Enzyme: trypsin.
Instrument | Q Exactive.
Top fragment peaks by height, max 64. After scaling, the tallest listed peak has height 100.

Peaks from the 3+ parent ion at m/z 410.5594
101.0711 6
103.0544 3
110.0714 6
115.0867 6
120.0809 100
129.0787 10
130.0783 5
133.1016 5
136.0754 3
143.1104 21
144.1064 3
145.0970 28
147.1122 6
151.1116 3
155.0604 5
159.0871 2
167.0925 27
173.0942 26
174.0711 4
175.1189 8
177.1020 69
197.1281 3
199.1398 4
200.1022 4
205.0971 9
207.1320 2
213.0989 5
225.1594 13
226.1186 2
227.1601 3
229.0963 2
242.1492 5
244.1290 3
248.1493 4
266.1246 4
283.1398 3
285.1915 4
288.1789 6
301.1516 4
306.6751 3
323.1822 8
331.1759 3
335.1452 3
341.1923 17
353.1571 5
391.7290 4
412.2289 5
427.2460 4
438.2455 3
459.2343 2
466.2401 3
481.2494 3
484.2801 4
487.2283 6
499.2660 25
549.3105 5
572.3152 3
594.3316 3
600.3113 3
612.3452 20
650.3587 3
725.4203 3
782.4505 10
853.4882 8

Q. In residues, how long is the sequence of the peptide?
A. The peptide is 12 residues long.

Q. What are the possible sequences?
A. GFTAAGILSAH[+57.0215]K
Assignment confidence: good
Other contenders: -

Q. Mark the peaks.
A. 120.0809 -> imm. F; 177.1020 -> a2; 499.2660 -> y4; 612.3452 -> y5; 341.1923 -> y2; 782.4505 -> y7; 205.0971 -> b2; 323.1822 -> y2-18; 853.4882 -> y8; 110.0714 -> imm. H; 487.2283 -> b6-18; 147.1122 -> y1; 412.2289 -> y3; 353.1571 -> internal SAH[+57.0215]; 242.1492 -> internal AGI; 427.2460 -> y8(2+); 266.1246 -> internal AH[+57.0215]; 301.1516 -> internal TAAG; 200.1022 -> internal AAG; 391.7290 -> y7(2+); 594.3316 -> y5-18; 600.3113 -> b7-18; 466.2401 -> internal LSAH[+57.0215]; 244.1290 -> internal TAA; 481.2494 -> y4-18; 335.1452 -> internal SAH[+57.0215]-18; 306.6751 -> y5(2+); 226.1186 -> internal TAA-18

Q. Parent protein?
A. Pyrroline-5-carboxylate reductase 2 (PYCR2, Q96C36), residues 18 to 29.

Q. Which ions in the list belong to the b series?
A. b2.